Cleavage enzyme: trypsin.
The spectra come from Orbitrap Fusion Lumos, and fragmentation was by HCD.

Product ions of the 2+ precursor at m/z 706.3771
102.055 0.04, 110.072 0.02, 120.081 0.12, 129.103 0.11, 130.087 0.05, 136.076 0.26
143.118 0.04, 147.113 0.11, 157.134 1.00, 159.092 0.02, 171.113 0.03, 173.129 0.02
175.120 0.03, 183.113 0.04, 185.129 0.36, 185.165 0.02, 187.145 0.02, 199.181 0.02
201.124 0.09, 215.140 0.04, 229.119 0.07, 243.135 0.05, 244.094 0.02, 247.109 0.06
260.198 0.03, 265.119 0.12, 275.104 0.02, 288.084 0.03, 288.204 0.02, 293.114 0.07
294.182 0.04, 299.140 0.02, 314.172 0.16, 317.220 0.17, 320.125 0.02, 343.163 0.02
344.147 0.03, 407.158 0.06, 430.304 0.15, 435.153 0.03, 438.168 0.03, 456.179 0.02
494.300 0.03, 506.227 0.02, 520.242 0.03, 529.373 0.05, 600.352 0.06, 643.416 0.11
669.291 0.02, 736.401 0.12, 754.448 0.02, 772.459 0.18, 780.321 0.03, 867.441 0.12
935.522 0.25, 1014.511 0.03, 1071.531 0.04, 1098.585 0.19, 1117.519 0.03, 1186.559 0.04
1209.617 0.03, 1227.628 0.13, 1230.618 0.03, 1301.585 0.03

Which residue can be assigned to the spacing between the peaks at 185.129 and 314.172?
A gap of 129.043 fits glutamate (E), residue mass 129.043.

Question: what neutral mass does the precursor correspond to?
Mass (neutral) 1410.740 Da, computed as (m/z − 1.00728) × 2.

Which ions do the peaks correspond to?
[(147.11, "y1+"), (260.20, "y2+"), (317.22, "y3+"), (430.30, "y4+"), (529.37, "y5+"), (643.42, "y6+"), (772.46, "y7+"), (935.52, "y8+"), (1098.59, "y9+"), (1227.63, "y10+"), (185.13, "b2+"), (314.17, "b3+"), (129.10, "y1-H2O+"), (130.09, "y1-NH3+"), (754.45, "y7-H2O+"), (1209.62, "y10-H2O+"), (157.13, "a2+"), (143.12, "internal-LG-CO"), (171.11, "internal-LG"), (215.14, "internal-IE-CO"), (243.14, "internal-IE"), (244.09, "internal-EN"), (265.12, "internal-EY-CO"), (275.10, "internal-EY-H2O"), (293.11, "internal-EY"), (343.16, "internal-ENV"), (407.16, "internal-YEN"), (438.17, "internal-EYY-H2O"), (456.18, "internal-EYY"), (506.23, "internal-YENV"), (102.06, "E immonium"), (136.08, "Y immonium")]

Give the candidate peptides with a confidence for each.
#1 AIEYYENVLGLK: confident

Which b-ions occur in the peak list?
b2 and b3.